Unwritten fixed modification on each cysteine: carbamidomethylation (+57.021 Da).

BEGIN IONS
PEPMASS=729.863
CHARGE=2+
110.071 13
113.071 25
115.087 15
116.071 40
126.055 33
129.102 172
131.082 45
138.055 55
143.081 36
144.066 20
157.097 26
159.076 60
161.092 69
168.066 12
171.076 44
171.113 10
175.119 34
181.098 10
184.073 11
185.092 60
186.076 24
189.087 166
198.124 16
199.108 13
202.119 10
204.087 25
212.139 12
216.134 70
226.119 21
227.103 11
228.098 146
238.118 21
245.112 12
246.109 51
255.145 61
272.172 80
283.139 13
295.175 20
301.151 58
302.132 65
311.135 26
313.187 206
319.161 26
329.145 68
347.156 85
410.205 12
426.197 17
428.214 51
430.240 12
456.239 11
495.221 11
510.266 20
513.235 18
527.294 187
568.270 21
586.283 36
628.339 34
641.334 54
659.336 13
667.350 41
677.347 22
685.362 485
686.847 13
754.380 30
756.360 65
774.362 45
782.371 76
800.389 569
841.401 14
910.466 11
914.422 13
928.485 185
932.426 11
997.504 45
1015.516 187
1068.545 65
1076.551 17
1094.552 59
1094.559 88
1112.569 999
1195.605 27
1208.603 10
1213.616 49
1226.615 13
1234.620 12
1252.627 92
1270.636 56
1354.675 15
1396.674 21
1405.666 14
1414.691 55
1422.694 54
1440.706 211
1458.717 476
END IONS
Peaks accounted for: 175.119 is y1; 272.172 is y2; 430.240 is y4; 527.294 is y5; 628.339 is y6; 685.362 is y7; 800.389 is y8; 928.485 is y9; 1015.516 is y10; 1112.569 is y11; 1213.616 is y12; 1270.636 is y13; 189.087 is b2; 246.109 is b3; 347.156 is b4; 659.336 is b7; 774.362 is b8; 932.426 is b10; 255.145 is y2-NH3; 510.266 is y5-NH3; 667.350 is y7-H2O; 782.371 is y8-H2O; 910.466 is y9-H2O; 997.504 is y10-H2O; 1094.559 is y11-H2O; 1195.605 is y12-H2O; 1252.627 is y13-H2O; 677.347 is y14-H2O++; 171.076 is b2-H2O; 228.098 is b3-H2O; 329.145 is b4-H2O; 426.197 is b5-H2O; 513.235 is b6-H2O; 914.422 is b10-H2O; 161.092 is a2; 319.161 is a4; 1458.717 is precursor; 131.082 is internal-TG-CO; 157.097 is internal-PS-CO; 159.076 is internal-TG; 171.113 is internal-TP-CO; 181.098 is internal-TP-H2O; 185.092 is internal-PS; 198.124 is internal-SK-H2O; 199.108 is internal-TP; 216.134 is internal-SK; 295.175 is internal-PSK-H2O; 301.151 is internal-KN(deam)G; 313.187 is internal-PSK; 428.214 is internal-PSKN(deam); 586.283 is internal-PSKN(deam)GT
Best hit: STGTPSKN(deam)GTPGTPR (prob. 99%)
PTMs: deamidation on N8
Elemental formula: C59H99N19O24
Calculated mass: 1457.7110 Da
Bonds covered: 12 of 14
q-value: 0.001
Observed mass: 1457.711 Da
Stretches of unproven order: S1-T2, G12-T13

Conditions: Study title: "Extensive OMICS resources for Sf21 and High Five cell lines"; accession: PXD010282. The study's record names Spodoptera frugiperda and Trichoplusia ni. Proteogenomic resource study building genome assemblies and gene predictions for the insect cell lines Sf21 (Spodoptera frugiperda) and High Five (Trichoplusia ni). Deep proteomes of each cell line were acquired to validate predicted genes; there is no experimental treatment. Conditions of this sample: strain: Sf21; material: cells; extract: tryptic peptides, high pH reversed-phase prefractionated; method: MaxQuant Andromeda peak list, HCD FTMS. The proteins were cleaved with trypsin. Note that fragments of known charge are reported as if singly charged.